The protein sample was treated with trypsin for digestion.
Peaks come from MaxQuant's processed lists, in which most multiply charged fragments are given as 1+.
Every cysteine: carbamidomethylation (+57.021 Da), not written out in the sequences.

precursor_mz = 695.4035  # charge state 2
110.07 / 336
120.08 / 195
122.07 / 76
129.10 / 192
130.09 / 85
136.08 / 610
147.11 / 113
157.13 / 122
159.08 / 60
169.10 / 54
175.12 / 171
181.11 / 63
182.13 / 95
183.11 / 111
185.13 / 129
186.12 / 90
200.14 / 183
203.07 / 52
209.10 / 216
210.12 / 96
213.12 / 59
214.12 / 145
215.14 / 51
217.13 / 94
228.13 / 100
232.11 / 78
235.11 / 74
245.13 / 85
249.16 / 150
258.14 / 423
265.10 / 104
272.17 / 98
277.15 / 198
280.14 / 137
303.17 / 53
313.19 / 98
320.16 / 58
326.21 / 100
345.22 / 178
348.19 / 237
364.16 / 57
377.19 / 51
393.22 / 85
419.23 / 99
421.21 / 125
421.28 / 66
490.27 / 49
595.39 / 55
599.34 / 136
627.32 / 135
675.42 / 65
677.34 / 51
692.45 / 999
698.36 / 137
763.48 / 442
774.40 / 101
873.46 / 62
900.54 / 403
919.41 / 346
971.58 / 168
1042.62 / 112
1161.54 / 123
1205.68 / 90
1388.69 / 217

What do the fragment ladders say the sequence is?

A neutral mass of 1388.792 Da follows from the precursor at m/z 695.4035 with charge 2+.

y-ion ladder, read starting at the C-terminus, from H2O plus a proton (19.018):
y1 175.12: +156.10 = R
y2 272.17: +97.05 = P
y(n) 595.39: +323.22 = an unread stretch
y(n) 692.45: +97.06 = P
y(n) 763.48: +71.03 = A
y(n) 900.54: +137.06 = H
y(n) 971.58: +71.04 = A
y(n) 1042.62: +71.04 = A
y(n) 1205.68: +163.06 = Y
How far from the last y ion to MH+? 184.12 = possibly A + L/I (order not shown)

b series, reading in from the N-terminus, initial value a proton (1.007):
b2 185.13: +184.12 = possibly A + L/I (order not shown)
b3 348.19: +163.06 = Y
b4 419.23: +71.04 = A
b5 490.27: +71.04 = A
b6 627.32: +137.05 = H
b7 698.36: +71.04 = A

Together the steps give [184.12]YAAHAP[323.22]PR, with each open stretch written as its mass.

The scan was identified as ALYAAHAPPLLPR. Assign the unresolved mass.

- AL: calculated 184.121, observed 184.12
- PLL: calculated 323.221, observed 323.22
Its calculated mass is 1388.793 Da, and the precursor gives 1388.792.

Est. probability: 99%
Annotated peaks: 110.07 -> immonium H, 136.08 -> immonium Y, 157.13 -> a2, 169.10 -> internal AP, 175.12 -> y1, 181.11 -> internal AH-CO, 185.13 -> b2, 209.10 -> internal AH, 235.11 -> internal YA, 249.16 -> internal LY-CO, 272.17 -> y2, 277.15 -> internal LY, 280.14 -> internal AAH, 348.19 -> b3, 419.23 -> b4, 421.28 -> internal PPLL, 490.27 -> b5, 595.39 -> y5, 627.32 -> b6, 675.42 -> y6-NH3, 692.45 -> y6, 698.36 -> b7, 763.48 -> y7, 900.54 -> y8, 971.58 -> y9, 1042.62 -> y10, 1205.68 -> y11